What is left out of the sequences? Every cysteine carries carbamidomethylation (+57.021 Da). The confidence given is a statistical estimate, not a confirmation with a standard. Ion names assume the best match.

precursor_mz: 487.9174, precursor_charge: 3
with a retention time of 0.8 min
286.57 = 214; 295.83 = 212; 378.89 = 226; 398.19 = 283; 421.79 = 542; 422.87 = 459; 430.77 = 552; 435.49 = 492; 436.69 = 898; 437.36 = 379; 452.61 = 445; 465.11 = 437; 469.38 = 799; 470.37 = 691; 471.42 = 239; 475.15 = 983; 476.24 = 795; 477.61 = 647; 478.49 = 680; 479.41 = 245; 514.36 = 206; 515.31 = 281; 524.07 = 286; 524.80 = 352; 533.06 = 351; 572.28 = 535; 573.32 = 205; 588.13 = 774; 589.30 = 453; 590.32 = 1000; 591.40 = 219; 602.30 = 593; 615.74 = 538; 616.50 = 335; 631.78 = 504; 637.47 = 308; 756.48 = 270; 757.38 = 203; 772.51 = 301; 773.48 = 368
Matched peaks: 590.32 -> y6, 295.83 -> y6++, 430.77 -> y9++ +GNV, 398.19 -> b4, 602.30 -> b6 +GF, 773.48 -> b8 +GN, 436.69 -> b9++ +V, 465.11 -> b10++ +G, 515.31 -> y5-H2O, 533.06 -> y11++ or y5, 591.40 -> y6 13C
Match: VAVQGFGNVGSEAAR (90%)
Modifications: none; Chemical formula: C62H100N20O21; Calculated mass: 1460.7372 Da; Precursor error: -4.7 ppm; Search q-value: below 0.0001; Order taken from the database: V1-Q4, G5-F6, G7-N8, S11-R15

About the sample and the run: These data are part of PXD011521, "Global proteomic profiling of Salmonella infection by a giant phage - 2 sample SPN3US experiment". Peptides were generated by digestion with trypsin. What were the spectra measured on? LTQ Orbitrap Velos. MS2 resolution: low (0.5 m/z tolerance).